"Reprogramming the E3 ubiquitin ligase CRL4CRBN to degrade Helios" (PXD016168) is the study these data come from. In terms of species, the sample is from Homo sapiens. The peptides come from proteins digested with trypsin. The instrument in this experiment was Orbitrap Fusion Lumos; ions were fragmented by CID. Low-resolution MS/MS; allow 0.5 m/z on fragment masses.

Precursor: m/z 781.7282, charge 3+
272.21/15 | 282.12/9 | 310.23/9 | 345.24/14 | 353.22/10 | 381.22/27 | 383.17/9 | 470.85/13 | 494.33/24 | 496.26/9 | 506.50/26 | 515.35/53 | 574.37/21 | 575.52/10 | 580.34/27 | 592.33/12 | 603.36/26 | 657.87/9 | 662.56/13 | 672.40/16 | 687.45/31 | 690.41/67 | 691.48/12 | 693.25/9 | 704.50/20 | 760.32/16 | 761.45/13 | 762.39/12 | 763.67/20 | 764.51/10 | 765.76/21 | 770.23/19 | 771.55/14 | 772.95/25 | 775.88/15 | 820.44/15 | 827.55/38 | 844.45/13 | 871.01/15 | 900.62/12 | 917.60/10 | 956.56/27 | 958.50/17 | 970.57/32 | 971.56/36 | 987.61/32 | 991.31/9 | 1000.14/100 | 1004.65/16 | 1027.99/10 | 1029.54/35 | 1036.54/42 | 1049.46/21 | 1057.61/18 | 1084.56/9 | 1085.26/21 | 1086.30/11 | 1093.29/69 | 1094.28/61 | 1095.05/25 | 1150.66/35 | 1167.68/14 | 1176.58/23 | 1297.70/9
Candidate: (+229.16)-DSGNSPGNAFYSNVLYRPR
Probability correct: 99%
Chemical formula: C100[13C]4H156N29[15N]O32 | Calculated monoisotopic mass: 2342.1606 Da | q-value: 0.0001 | From protein: Transmembrane and immunoglobulin domain-containing protein 2 (TMIGD2, Q96BF3) | Position in protein: 182-200 | Species: Homo sapiens | Precursor neutral mass: 2342.163 Da | Order not shown by the fragments: G3-N4, P6-G7, N8-A9, N13-V14, L15-R17
Assignments:
mz,ion
272.21,y2+
345.24,b1+
506.50,b9-H2O++
515.35,b9++
574.37,y4-NH3+
575.52,y4-NH3+ 13C
603.36,b4+
657.87,y10++
672.40,b5-H2O+
687.45,y5-NH3+
690.41,b5+
691.48,b5+ 13C
704.50,y5+
775.88,p-H2O+++
820.44,b14++
827.55,y14++
844.45,b7+
871.01,y15++
900.62,y7-NH3+
917.60,y7+
956.56,y17++
958.50,b8+ or b16++
987.61,y8-NH3+
1000.14,y18++
1004.65,y8+
1029.54,b9+
1036.54,b17++
1085.26,b18++
1167.68,y9+
1176.58,b10+